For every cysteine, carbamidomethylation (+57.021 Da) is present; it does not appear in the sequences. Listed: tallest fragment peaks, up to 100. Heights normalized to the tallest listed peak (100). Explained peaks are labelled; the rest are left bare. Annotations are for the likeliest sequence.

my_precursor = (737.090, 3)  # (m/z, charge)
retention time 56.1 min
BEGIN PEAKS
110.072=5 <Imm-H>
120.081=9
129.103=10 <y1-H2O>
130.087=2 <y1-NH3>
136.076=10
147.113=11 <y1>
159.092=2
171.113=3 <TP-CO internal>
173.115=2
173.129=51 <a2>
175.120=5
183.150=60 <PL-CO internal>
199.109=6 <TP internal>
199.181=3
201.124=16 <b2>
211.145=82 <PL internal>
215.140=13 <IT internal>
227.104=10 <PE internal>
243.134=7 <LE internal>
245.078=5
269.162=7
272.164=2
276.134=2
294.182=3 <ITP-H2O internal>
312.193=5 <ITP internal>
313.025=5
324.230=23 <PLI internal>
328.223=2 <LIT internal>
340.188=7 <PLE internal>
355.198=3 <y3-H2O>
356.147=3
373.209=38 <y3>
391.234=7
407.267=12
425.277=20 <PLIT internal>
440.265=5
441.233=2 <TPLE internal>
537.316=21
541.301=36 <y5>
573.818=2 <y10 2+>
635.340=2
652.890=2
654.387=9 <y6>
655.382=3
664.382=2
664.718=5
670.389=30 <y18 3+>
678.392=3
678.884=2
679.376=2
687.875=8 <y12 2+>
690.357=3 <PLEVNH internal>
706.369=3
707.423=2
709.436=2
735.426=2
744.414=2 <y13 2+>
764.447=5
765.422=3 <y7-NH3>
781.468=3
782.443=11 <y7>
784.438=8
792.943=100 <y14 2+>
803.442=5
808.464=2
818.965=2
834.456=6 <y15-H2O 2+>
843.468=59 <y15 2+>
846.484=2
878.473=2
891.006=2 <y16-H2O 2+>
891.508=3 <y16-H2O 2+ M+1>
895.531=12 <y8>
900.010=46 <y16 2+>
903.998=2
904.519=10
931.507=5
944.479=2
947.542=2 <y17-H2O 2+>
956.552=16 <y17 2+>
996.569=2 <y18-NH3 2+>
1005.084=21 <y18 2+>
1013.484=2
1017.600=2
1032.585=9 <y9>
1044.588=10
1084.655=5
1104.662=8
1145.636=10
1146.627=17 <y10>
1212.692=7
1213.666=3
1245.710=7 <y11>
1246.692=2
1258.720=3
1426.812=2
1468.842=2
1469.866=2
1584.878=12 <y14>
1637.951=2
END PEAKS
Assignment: TVPLITPLEVNHLQLPAPEK
Certainty: secure, 99%
Also possible: none found
PTMs: none | Formula: C102H169N25O29 | Theoretical neutral mass: 2208.2518 Da | Explained intensity: 77% | Backbone bonds with an ion: 16 of 19 | Source protein: Neuronal vesicle trafficking-associated protein 2 (NSG2, Q9Y328) | Residues: 24-43 | Protein's organism: Homo sapiens

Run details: organism=Homo sapiens. The peptide ions were fragmented by HCD.